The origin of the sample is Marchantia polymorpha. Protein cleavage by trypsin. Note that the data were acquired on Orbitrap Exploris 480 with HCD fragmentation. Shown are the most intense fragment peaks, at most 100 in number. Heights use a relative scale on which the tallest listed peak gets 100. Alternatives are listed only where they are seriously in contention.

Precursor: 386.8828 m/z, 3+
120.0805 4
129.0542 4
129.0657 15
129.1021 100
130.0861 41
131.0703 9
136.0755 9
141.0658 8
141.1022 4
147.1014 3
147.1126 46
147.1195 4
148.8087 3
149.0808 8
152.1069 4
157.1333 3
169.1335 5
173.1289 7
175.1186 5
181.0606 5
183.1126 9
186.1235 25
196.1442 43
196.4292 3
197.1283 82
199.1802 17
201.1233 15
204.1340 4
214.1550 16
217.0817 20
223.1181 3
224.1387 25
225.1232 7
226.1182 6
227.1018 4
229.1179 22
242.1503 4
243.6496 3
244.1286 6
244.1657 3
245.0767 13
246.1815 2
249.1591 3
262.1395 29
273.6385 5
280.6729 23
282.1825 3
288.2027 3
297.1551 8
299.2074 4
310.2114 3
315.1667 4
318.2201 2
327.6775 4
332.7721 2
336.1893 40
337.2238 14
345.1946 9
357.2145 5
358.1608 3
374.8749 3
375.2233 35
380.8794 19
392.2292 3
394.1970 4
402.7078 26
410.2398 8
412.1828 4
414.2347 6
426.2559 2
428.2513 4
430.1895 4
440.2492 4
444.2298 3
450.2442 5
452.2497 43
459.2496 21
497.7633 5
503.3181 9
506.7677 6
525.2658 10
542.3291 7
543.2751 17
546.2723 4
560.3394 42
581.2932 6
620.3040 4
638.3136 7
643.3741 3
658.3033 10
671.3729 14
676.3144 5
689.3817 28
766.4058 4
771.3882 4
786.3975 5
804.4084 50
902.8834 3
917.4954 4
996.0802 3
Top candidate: QLLDEGKLDK
Chance of being right: 0.99
Modifications: none
Molecular formula: C50H87N13O18
Monoisotopic mass: 1157.6292 Da
Share of listed intensity explained: 68%
Source protein: Nop domain-containing protein (AXG93_3105s1200, A0A176WKQ4)
Residues: 113-122
Neutral mass: 1157.627 Da
Residues whose order the peaks leave open: Q1-L2
Annotation: 129.1021 y1-H2O, 130.0861 y1-NH3, 147.1126 y1, 186.1235 int GK, 201.1233 int LD-CO, 214.1550 a2, 217.0817 int DE-CO, 224.1387 b2-H2O, 225.1232 b2-NH3, 229.1179 int LD, 242.1503 b2, 243.6496 y4-NH3^2, 244.1286 y2-H2O, 245.0767 int DE, 262.1395 y2, 280.6729 y5^2, 297.1551 int EGK-H2O, 299.2074 int GKL, 315.1667 int EGK, 336.1893 y6-H2O^2, 337.2238 b3-H2O, 345.1946 y6^2, 357.2145 y3-H2O, 358.1608 int LDE, 375.2233 y3, 380.8794 prec-H2O^3, 394.1970 y7-NH3^2, 402.7078 y7^2, 414.2347 int GKLD, 428.2513 int EGKL, 430.1895 int DEGK, 440.2492 b8-H2O^2, 450.2442 y8-H2O^2, 452.2497 b4-H2O, 459.2496 y8^2, 497.7633 b9-H2O^2, 503.3181 y4, 506.7677 b9^2, 542.3291 y5-H2O, 560.3394 y5, 581.2932 b5-H2O, 638.3136 b6-H2O, 671.3729 y6-H2O, 689.3817 y6, 766.4058 b7-H2O, 786.3975 y7-H2O, 804.4084 y7, 917.4954 y8